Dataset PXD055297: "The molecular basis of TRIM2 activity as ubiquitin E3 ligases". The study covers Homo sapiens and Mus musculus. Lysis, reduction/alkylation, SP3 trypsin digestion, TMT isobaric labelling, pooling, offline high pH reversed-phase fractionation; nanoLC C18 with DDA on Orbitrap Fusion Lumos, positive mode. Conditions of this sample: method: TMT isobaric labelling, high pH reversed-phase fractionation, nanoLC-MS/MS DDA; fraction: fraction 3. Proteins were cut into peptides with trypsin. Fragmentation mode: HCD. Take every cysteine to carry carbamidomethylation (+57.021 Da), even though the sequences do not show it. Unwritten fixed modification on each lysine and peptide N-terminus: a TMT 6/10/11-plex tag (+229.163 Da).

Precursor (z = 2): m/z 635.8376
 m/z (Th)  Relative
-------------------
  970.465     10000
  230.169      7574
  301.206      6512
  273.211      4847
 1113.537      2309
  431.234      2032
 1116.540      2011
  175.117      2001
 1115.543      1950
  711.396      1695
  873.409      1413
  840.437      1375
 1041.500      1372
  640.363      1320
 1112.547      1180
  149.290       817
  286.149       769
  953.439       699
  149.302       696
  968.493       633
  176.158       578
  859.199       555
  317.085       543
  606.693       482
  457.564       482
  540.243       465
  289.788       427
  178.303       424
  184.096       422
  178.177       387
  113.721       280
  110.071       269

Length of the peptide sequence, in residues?
Length: 11 residues.

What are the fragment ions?
175.117 -> y1+ | 431.234 -> y3+ | 873.409 -> y9+ | 970.465 -> y10+ | 301.206 -> b1+ | 640.363 -> b6+ | 711.396 -> b7+ | 840.437 -> b8+ | 968.493 -> b9+ | 286.149 -> y2-NH3+ | 953.439 -> y10-NH3+ | 273.211 -> a1+ | 230.169 -> whole tag

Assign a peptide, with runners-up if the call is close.
APGGGAAEQQR
Chance of being right: 99%

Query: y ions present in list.
y1, y3, y9 and y10.

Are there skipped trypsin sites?
Zero.

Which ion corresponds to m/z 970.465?
m/z 970.465 is identified as y10+, representing the last 10 residues (PGGGAAEQQR), charge 1+.